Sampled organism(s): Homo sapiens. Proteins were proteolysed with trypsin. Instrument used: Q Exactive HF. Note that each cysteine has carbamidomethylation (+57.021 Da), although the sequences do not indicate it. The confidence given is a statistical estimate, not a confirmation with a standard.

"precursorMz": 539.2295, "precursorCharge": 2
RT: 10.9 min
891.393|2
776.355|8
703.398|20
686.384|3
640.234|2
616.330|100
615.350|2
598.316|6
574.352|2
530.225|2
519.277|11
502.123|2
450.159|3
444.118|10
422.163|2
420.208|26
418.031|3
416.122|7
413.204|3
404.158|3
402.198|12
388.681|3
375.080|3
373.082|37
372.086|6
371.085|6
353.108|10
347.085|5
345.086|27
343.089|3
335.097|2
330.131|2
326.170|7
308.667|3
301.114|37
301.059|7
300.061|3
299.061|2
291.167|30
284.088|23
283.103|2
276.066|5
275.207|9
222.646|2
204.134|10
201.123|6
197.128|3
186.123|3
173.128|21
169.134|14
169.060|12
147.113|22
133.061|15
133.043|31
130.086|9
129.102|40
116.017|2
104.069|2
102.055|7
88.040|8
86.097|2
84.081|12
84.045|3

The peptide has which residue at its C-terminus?
The residue is lysine (K).

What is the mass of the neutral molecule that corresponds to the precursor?
1076.444 Da = 2 × (m/z − 1.00728).

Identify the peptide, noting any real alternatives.
EGDCPVQ(deam)SGK [99%]

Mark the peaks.
84.045 [immonium E-H2O], 84.081 [immonium K-NH3], 88.040 [immonium D], 102.055 [a1], 129.102 [y1-H2O], 130.086 [y1-NH3], 133.043 [immonium C(cam)], 147.113 [y1], 169.060 [b2-H2O], 169.134 [PV-CO internal], 186.123 [y2-H2O], 197.128 [PV internal], 204.134 [y2], 276.066 [DC internal], 284.088 [b3-H2O], 291.167 [y3], 308.667 [y6++], 326.170 [PVQ(deam) internal], 388.681 [y7++], 402.198 [y4-H2O], 413.204 [PVQ(deam)S internal], 420.208 [y4], 444.118 [b4-H2O], 519.277 [y5], 530.225 [precursor-H2O++], 598.316 [y6-H2O], 616.330 [y6], 640.234 [b6-H2O], 776.355 [y7], 891.393 [y8]

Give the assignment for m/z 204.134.
Assignment for m/z 204.134: y2, i.e. the last 2 residues (GK), charge 1+.

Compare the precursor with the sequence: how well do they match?
The calculated value is m/z 539.2295, and the resulting error is 0.0 ppm.

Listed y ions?
y1, y2, y3, y4, y5, y6, y7 and y8.

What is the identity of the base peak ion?
Peak at m/z 616.330, assigned y6: the last 6 residues (PVQSGK), charge 1+.